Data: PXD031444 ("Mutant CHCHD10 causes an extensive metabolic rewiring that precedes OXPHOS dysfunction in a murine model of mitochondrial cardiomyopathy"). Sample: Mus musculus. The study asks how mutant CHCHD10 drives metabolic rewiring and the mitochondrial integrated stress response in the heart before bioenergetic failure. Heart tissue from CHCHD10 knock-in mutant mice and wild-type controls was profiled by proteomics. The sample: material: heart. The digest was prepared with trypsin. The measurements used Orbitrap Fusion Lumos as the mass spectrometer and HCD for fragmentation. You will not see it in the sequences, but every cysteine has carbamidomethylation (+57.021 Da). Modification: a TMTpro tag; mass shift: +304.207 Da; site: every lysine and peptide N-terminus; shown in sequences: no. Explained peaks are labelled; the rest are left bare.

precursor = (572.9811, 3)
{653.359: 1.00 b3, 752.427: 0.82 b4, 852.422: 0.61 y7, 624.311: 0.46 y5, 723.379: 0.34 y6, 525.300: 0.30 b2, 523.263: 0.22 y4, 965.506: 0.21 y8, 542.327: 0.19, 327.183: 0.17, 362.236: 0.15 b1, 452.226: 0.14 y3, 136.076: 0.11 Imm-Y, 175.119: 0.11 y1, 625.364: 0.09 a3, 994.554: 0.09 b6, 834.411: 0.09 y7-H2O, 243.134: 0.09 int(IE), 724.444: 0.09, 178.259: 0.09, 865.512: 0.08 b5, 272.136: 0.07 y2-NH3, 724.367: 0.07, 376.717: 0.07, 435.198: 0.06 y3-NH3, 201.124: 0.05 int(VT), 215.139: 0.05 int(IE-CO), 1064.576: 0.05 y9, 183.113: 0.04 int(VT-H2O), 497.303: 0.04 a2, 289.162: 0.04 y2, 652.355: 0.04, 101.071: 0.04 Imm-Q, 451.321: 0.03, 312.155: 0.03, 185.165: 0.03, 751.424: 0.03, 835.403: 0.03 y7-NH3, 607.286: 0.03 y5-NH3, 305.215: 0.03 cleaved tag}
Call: GYQVIEVTAYNR
P(correct): 99%
Runners-up: none
Modified residues: only the fixed ones
Calculated monoisotopic mass: 1715.9167 Da
Precursor error: +2.8 ppm
Bond coverage: 11 of 11
Species: Mus musculus
Precursor neutral mass: 1715.921 Da
Residues the ladder does not order: none